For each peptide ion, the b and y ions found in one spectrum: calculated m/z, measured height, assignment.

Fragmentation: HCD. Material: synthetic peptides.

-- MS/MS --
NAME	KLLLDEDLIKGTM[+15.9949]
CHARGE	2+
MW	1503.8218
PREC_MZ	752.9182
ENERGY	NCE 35
Ion m/z  intensity  Ion
452.2173  100  y4
166.0532  56  y1
355.2704  40  b3
242.1863  37  b2
940.5350  30  b8
827.4509  27  b7
1053.6190  24  b9
468.3544  23  b4
267.1009  21  y2
565.3014  20  y5
1037.4819  18  y9
324.1224  17  y3
1150.5660  14  y10
583.3813  13  b5
922.4550  11  y8
678.3855  10  y6
1263.6500  10  y11
793.4124  9  y7
712.4240  7  b6
670.3952  4  b12++
619.8714  3  b11++
1376.7341  3  y12
1238.7355  2  b11

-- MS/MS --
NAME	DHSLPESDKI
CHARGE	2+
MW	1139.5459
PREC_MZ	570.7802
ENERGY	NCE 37
Ion m/z  intensity  Ion
253.0931  100  b2
340.1252  48  b3
688.3512  36  y6
453.2092  18  b4
260.1969  15  y2
462.2558  9  y4
888.4673  8  y8
801.4352  5  y7
881.3635  3  b8
679.3046  3  b6
375.2238  3  y3
505.2329  3  b9++
132.1019  2  y1
513.2667  2  y9++
591.2985  2  y5
766.3366  2  b7
550.2620  1  b5

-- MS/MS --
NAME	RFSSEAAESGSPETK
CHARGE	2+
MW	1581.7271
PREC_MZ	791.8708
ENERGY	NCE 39
Ion m/z  intensity  Ion
248.1605  100  y2
474.2558  62  y4
1109.4858  61  b11
878.4003  48  b8
749.3577  33  b7
1022.4537  30  b10
147.1128  30  y1
678.3206  26  b6
1335.5812  25  b13
607.2834  24  b5
965.4323  11  b9
705.3414  10  y7
561.2878  8  y5
439.7038  7  b8++
375.1825  7  b7++
377.2031  6  y3
618.3093  5  y6
834.3840  4  y8
478.2408  4  b4
391.2088  3  b3
976.4582  3  y10
304.1768  3  b2
1436.6288  3  b14
483.2198  3  b9++
555.2465  2  b11++
905.4211  1  y9
1206.5386  1  b12
511.7305  1  b10++
488.7327  1  y10++

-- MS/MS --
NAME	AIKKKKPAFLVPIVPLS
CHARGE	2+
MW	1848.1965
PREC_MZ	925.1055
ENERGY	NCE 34
Ion m/z  intensity  Ion
316.1867  100  y3
612.9131  53  b11++
1224.8191  52  b11
661.4396  43  b12++
767.5158  27  b14++
1534.0243  26  b14
717.9816  25  b13++
415.2551  16  y4
219.1339  14  y2
563.3790  12  b10++
569.4133  12  b5
697.5083  12  b6
1125.7506  9  b10
625.3920  9  y6
1434.9559  8  b13
441.3184  8  b4
1012.6666  6  b9
506.8369  4  b9++
865.5982  4  b8
185.1284  3  b2
1321.8718  3  b12
313.2234  3  b3
837.5444  2  y8
106.0499  1  y1

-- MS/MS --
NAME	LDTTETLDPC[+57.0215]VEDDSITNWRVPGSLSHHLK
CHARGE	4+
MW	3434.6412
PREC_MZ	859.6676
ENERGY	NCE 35
Ion m/z  intensity  Ion
1096.0482  100  y19++
816.4419  94  y14++
975.5370  80  y9
1031.5269  78  y18++
229.1183  77  b2
397.2558  72  y3
916.4999  70  y16++
889.4149  69  b8
974.0134  62  y17++
1145.5824  54  y20++
330.1660  43  b3
560.2562  39  b5
147.1128  36  y1
1274.1240  35  y22++
661.3039  33  b6
534.3147  31  y4
765.9180  30  y13++
708.8966  29  y12++
1225.5977  26  y21++
260.1969  23  y2
774.3880  22  b7
849.7518  22  y22+++

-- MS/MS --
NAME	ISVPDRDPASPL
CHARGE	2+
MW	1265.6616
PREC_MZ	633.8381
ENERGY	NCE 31
Ion m/z  intensity  Ion
229.1547  100  y2
967.4843  78  y9
1038.5215  46  b10
951.4894  14  b9
316.1867  11  y3
201.1234  11  b2
783.3995  8  b7
484.2458  7  y9++
1153.5848  6  y11
1066.5527  5  y10
755.4046  4  y7
870.4316  2  y8
668.3726  1  b6
533.7800  1  y10++
132.1019  1  y1
880.4523  1  b8
1135.5742  1  b11
300.1918  1  b3
568.2908  1  b11++

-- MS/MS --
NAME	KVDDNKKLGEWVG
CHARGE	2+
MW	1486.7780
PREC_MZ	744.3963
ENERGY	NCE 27
Ion m/z  intensity  Ion
706.8802  100  b12++
657.3461  55  b11++
458.2245  18  b4
630.8146  13  y11++
343.1976  12  b3
941.5414  11  b8
1260.6219  11  y11
680.3488  10  y12++
788.4301  10  y7
1127.6055  9  b10
1030.5680  8  y9
828.4574  7  b7
361.1870  7  y3
564.3064  7  b10++
1145.5950  6  y10
175.1077  5  y2

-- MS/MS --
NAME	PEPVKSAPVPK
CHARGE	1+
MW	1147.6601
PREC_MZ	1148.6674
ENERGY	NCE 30
Ion m/z  intensity  Ion
905.5091  100  b9
709.3879  90  b7
922.5720  80  y9
244.1656  54  y2
440.2867  52  y4
598.3559  51  y6
423.2238  32  b4
726.4509  30  y7
511.3239  29  y5
551.3188  25  b5
638.3508  21  b6
227.1026  20  b2
806.4407  12  b8
324.1554  11  b3

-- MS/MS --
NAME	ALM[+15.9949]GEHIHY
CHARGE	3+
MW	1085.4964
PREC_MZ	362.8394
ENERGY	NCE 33
Ion m/z  intensity  Ion
319.1401  100  y2
182.0812  41  y1
755.3471  22  y6
432.2242  19  y3
569.2831  18  y4
285.1452  12  y4++
185.1284  12  b2
378.1772  12  y6++
451.6949  9  y7++
698.3256  7  y5
902.3825  5  y7
655.2868  2  b6
349.6665  2  y5++

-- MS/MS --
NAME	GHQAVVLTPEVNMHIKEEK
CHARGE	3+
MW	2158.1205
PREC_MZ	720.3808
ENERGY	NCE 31
Ion m/z  intensity  Ion
195.0876  100  b2
677.3452  59  y11++
1353.6831  49  y11
323.1462  45  b3
592.3202  33  b6
394.1833  32  b4
493.2518  30  b5
705.4042  21  b7
147.1128  20  y1
727.8690  20  y12++
1028.5193  18  y8
783.4359  18  y6
533.2930  16  y4
564.2975  15  y9++
276.1554  15  y2
806.4519  14  b8
1454.7308  10  y12
1127.5878  9  y9
646.3770  9  y5
405.1980  8  y3
833.9453  8  y14++
983.0273  7  y17++
914.4764  6  y7
1567.8148  5  y13
628.8188  5  y10++
403.7296  5  b8++
1256.6304  5  y10
918.9980  5  y16++
883.4795  5  y15++
514.7633  4  y8++
1032.5472  3  b10
392.2216  3  y6++
757.3826  2  b14++

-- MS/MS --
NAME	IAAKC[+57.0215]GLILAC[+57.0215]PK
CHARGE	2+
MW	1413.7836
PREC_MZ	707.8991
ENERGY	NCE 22
Ion m/z  intensity  Ion
1031.5376  100  y9
615.8385  94  y11++
580.3199  56  y10++
244.1656  52  y2
651.3571  51  y12++
871.5070  49  y8
544.2912  35  b5
588.3174  33  y5
1171.6326  30  b11
404.1962  25  y3
384.2605  24  b4
475.2333  23  y4
701.4014  23  y6
714.3967  23  b7
827.4808  20  b8
1011.6019  16  b10
185.1284  14  b2
256.1656  14  b3
940.5648  13  b9
1230.6697  8  y11
814.4855  7  y7
147.1128  7  y1
634.8463  6  b12++
1159.6326  5  y10